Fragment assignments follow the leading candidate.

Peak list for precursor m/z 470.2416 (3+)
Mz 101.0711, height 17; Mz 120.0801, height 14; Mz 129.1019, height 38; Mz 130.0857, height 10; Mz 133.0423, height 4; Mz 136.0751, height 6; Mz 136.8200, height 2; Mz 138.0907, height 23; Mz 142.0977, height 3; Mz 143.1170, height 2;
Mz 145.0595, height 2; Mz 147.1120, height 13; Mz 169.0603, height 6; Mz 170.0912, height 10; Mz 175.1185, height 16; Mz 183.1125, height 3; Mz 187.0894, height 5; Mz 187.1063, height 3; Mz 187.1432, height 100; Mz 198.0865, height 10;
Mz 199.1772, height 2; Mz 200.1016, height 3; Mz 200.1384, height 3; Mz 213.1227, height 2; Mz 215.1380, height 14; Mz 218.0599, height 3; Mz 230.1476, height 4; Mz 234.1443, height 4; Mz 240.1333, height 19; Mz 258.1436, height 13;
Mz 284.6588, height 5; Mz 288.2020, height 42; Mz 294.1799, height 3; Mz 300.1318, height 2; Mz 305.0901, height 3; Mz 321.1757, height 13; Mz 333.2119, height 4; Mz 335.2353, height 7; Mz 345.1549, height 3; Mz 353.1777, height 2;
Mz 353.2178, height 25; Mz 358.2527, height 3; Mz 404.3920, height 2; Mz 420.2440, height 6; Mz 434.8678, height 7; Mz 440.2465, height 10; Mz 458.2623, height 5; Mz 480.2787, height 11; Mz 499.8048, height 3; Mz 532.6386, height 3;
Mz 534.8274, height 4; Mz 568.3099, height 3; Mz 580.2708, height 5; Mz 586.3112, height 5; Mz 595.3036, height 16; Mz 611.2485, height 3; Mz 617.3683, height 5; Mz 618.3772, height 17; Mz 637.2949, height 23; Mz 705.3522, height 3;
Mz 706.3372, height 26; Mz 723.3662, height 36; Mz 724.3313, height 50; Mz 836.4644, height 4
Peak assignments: {"724.3313": "y7", "129.1019": "a1", "353.2178": "b3-H2O", "637.2949": "y6", "240.1333": "b2-H2O", "101.0711": "Q immonium", "321.1757": "y3", "258.1436": "b2", "147.1120": "y1", "130.0857": "y1-NH3", "440.2465": "b4-H2O", "420.2440": "y4", "458.2623": "b4", "580.2708": "y5", "586.3112": "b5", "133.0423": "C(cam) immonium", "230.1476": "a2", "234.1443": "y2", "305.0901": "int SGC[Carbamidomethyl]", "568.3099": "b5-H2O"}
First choice: [Carbamidomethyl]-VTISQVSGC[Carbamidomethyl]VSSK
Certainty: moderate, 70%
Other candidates: another sequence or form (very low, 30%)
Neutral mass: 1407.703 Da

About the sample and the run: Origin (species): Flavobacterium johnsoniae. Sample conditions: strain: CJ1827 (streptomycin-resistant derivative of ATCC 17061); material: cell lysate; medium: Casitone Yeast Extract (CYE); extract: anti-GFP co-immunoprecipitation after DSSO cross-linking. The peptides result from digestion with trypsin. Data acquired on Q Exactive Plus. Fragment m/z values are singly charged equivalents where a charge could be assigned, and as recorded otherwise.